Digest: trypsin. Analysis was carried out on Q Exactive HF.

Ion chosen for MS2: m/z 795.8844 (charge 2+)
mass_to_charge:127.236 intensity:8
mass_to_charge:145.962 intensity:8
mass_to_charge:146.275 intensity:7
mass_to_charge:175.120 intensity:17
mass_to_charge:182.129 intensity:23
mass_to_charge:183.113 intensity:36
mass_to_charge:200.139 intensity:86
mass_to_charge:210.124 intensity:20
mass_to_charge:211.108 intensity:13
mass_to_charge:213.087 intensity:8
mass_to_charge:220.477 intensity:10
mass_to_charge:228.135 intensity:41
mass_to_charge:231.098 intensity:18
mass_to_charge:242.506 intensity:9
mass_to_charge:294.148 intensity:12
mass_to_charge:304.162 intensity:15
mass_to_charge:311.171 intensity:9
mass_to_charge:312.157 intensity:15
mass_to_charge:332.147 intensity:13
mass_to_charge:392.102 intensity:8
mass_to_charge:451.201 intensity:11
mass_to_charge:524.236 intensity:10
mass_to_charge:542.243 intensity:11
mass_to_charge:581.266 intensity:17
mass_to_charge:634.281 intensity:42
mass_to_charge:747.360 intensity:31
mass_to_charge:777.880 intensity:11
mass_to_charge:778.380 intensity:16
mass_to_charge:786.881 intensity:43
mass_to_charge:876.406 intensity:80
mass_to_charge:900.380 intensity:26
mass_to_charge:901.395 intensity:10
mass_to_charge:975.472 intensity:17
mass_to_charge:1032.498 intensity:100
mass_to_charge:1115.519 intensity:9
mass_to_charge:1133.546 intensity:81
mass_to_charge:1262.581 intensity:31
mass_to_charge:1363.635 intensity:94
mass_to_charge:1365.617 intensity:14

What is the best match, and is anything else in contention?
QVTETGVELSNEER [0.99]

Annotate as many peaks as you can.
175.120 y(1)
200.139 a(2)
210.124 b(2)-H2O
211.108 b(2)-NH3
213.087 internal TE-H2O
228.135 b(2)
231.098 internal TE
304.162 y(2)
311.171 b(3)-H2O
312.157 b(3)-NH3
332.147 internal TET
542.243 b(5)-NH3
634.281 y(5)
747.360 y(6)
786.881 parent-H2O++
876.406 y(7)
975.472 y(8)
1032.498 y(9)
1133.546 y(10)
1262.581 y(11)
1363.635 y(12)

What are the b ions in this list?
b2.